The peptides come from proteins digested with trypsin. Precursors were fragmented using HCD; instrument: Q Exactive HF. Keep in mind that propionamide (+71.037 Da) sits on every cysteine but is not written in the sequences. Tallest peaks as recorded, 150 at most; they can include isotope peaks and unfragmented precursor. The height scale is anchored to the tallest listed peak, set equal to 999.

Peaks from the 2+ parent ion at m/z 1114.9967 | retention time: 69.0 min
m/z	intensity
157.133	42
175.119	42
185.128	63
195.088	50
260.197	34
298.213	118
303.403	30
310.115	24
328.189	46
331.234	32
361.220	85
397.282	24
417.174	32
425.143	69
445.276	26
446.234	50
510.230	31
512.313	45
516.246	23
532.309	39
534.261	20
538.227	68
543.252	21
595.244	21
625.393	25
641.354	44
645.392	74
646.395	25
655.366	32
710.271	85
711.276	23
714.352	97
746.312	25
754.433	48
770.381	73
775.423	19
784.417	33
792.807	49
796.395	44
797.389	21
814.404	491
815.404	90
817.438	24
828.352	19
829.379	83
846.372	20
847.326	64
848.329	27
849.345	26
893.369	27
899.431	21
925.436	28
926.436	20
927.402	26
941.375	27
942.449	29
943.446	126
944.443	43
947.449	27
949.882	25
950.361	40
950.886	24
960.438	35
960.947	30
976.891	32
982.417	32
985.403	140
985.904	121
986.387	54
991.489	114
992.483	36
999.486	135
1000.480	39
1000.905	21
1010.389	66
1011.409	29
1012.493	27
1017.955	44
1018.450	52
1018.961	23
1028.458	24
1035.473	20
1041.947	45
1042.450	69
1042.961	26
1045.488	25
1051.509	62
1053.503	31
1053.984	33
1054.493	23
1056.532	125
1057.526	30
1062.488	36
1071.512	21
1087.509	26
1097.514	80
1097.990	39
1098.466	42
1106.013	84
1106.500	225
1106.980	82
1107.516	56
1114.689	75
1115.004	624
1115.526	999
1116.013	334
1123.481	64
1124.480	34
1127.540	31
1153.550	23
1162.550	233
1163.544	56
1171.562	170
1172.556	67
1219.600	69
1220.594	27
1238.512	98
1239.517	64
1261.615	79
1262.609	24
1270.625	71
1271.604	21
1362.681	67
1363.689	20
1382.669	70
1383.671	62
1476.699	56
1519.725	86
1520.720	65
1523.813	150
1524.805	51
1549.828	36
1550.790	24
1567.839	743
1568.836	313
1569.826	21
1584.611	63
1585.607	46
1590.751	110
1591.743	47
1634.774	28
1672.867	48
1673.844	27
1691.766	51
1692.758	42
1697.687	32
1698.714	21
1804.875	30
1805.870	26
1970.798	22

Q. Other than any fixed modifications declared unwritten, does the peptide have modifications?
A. No, none to report.

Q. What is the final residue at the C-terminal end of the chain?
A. Lysine, written K.

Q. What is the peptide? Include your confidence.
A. GHDDLGDHYLDCGDLSNALK (prob. 99%)

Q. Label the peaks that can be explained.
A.
1115.004,precursor++
1106.500,y10
985.403,b18++
985.904,b18++ iso1
991.489,y9
1238.512,b11
1519.725,y13
710.271,b7
645.392,y6
1382.669,y12
425.143,b4
1042.450,b19++ iso1
1219.600,y11
538.227,b5
1010.389,b9
1520.720,y13 iso1
847.326,b8
1123.481,b10
1239.517,b11 iso1
1584.611,b14
1383.671,y12 iso1
1018.450,y18++ iso1
1691.766,y15
195.088,b2
792.807,b14++
1585.607,b14 iso1
1041.947,b19++
1017.955,y18++
1692.758,y15 iso1
532.309,y5
960.438,y17++
1124.480,b10 iso1
260.197,y2
331.234,y3
976.891,b18-NH3++
1697.687,b15
510.230,a5
1804.875,y16
960.947,y17++ iso1
1634.774,y14
848.329,b8 iso1
941.375,b17-NH3++
1220.594,y11 iso1
849.345,b15++
1805.870,y16 iso1
1042.961,b19++ iso2
445.276,y4
949.882,b17++
646.395,y6 iso1
817.438,y8
310.115,b3
711.276,b7 iso1
1018.961,y18++ iso2
595.244,b6

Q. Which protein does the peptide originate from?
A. COP9 signalosome complex subunit 1 (GPS1, Q13098), residues 164 to 183.

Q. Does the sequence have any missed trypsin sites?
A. No.